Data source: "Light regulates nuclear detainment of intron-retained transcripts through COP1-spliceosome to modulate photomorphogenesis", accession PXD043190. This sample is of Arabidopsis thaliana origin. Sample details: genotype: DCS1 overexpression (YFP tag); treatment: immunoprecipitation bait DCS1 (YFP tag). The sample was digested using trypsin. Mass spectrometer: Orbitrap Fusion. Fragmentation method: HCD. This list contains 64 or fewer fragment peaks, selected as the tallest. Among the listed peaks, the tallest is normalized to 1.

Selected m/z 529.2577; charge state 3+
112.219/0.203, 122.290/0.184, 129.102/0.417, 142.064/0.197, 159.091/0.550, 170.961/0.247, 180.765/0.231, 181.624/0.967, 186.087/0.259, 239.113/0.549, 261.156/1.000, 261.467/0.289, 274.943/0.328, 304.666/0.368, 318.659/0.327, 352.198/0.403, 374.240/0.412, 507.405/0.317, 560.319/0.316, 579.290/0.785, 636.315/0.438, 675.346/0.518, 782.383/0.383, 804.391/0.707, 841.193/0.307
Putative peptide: THITGSGQEDWLNK
Certainty: 0.99
Modifications: none; Formula: C68H104N20O24; Calculated mass: 1584.7532 Da; Cleavages seen: 7 of 13; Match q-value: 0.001; Order not shown by the fragments: T1-H2, T4-Q8, N13-K14
Marked peaks:
y1-H2O 129.102
immonium W 159.091
int(GQ) 186.087
b2 239.113
y2 261.156
b7-H2O^2 318.659
b3 352.198
y3 374.240
y4 560.319
b6-H2O 579.290
b7-H2O 636.315
y5 675.346
b8 782.383
y6 804.391